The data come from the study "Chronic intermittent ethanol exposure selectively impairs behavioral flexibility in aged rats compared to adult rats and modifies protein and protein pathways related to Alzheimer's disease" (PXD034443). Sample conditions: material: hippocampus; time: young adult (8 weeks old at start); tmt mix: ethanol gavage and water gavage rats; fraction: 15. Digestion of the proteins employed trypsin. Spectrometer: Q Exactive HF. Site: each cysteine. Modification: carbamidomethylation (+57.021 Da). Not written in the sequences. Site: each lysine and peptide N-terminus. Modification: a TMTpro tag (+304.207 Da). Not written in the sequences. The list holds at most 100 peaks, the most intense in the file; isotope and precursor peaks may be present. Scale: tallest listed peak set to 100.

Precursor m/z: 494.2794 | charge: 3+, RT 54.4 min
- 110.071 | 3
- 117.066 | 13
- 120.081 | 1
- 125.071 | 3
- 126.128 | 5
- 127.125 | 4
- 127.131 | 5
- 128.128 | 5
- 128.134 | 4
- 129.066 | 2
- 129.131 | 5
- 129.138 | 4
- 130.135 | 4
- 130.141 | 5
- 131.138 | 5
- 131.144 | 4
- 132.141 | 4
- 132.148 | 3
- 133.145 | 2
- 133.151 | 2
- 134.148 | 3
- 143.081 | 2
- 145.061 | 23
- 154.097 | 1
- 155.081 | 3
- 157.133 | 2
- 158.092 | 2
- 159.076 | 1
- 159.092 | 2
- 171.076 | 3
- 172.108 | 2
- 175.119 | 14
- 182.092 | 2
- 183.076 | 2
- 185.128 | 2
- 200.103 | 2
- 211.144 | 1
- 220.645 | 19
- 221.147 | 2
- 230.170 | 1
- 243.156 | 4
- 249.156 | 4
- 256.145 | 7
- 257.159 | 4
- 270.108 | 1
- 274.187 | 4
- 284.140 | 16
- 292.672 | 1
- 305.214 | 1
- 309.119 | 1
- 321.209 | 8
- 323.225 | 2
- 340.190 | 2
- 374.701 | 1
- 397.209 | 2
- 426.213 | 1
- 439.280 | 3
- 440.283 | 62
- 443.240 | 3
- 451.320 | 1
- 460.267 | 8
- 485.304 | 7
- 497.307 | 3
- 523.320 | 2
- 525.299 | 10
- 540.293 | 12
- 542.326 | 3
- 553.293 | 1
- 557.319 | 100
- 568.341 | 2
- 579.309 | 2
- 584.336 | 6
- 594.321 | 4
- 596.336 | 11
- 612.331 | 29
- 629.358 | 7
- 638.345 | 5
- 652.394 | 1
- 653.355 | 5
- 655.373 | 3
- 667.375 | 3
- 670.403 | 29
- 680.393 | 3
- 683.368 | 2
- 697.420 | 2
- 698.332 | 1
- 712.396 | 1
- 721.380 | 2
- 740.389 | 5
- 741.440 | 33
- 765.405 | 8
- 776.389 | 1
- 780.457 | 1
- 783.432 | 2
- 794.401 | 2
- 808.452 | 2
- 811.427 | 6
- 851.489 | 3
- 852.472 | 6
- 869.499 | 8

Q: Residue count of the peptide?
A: A total of 10 residues.

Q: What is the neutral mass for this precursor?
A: Subtract 1.00728 from the m/z and multiply the result by 3: 1479.816 Da.

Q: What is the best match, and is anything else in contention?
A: {"SGYQALPWVR": 0.99}

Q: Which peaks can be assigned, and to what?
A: 175.119 (y(1)) | 274.187 (y(2)) | 460.267 (y(3)) | 557.319 (y(4)) | 670.403 (y(5)) | 741.440 (y(6)) | 869.499 (y(7)) | 612.331 (b(3)) | 740.389 (b(4)) | 811.427 (b(5)) | 158.092 (y(1)-NH3) | 257.159 (y(2)-NH3) | 443.240 (y(3)-NH3) | 540.293 (y(4)-NH3) | 852.472 (y(7)-NH3) | 594.321 (b(3)-H2O) | 794.401 (b(5)-NH3) | 584.336 (a(3)) | 712.396 (a(4)) | 783.432 (a(5)) | 157.133 (internal AL-CO) | 172.108 (internal QA-CO) | 185.128 (internal AL) | 200.103 (internal QA) | 211.144 (internal LP) | 256.145 (internal PW-CO) | 284.140 (internal PW) | 159.092 (imm. W) | 305.214 (intact tag) | 126.128 (tag reporter) | 127.125 (tag reporter) | 127.131 (tag reporter) | 128.128 (tag reporter) | 128.134 (tag reporter) | 129.131 (tag reporter) | 129.138 (tag reporter) | 130.135 (tag reporter) | 130.141 (tag reporter) | 131.138 (tag reporter) | 131.144 (tag reporter) | 132.141 (tag reporter) | 132.148 (tag reporter) | 133.145 (tag reporter) | 133.151 (tag reporter) | 134.148 (tag reporter)

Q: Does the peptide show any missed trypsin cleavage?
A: None.

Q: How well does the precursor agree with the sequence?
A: The theoretical value, m/z 494.2792, yields a relative error of +0.3 ppm.

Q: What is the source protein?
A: AP-1 complex subunit mu-2 (Ap1m2, D3ZRP6), residues 401 to 410 (other genes whose proteins hold it: 2).

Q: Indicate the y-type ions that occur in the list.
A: y1, y2, y3, y4, y5, y6 and y7.